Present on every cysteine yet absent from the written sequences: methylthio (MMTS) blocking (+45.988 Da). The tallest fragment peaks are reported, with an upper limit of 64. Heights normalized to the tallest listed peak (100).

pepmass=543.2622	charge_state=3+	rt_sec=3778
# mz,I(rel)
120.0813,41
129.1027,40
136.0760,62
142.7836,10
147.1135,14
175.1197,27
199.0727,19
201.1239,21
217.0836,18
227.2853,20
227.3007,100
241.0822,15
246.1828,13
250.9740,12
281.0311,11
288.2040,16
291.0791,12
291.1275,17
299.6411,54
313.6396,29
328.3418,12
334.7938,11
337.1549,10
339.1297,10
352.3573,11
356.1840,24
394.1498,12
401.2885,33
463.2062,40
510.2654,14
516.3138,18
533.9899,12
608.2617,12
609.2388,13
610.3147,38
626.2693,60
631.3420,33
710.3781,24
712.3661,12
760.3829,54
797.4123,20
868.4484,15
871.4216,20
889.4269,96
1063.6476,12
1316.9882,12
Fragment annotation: [(175.1197, "y1 +R"), (288.2040, "y2 +L"), (401.2885, "y3 +L"), (516.3138, "y4 +D"), (631.3420, "y5 +D"), (760.3829, "y6 +E"), (889.4269, "y7 +E"), (463.2062, "b4"), (626.2693, "b5 +Y"), (313.6396, "b5++"), (871.4216, "y7-H2O"), (608.2617, "b5-H2O"), (609.2388, "b5-NH3"), (136.0760, "immonium Y")]
What it could be:
- PNHNYIEEDDLLR (confidence 0.99)
Modifications: none; Chemical formula: C70H106N20O25; Precursor mass error: +0.6 ppm; Neutral mass: 1626.765 Da; Order not fixed by the main ion series: P1-N4

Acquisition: Sample origin: Arabidopsis thaliana. The sample: strain: Col-0; material: seedlings, 7-day-old; extract: streptavidin pull-down of biotinylated proteins, on-bead trypsin digest. The digestion used trypsin. Instrument: Orbitrap Exploris 480, HCD.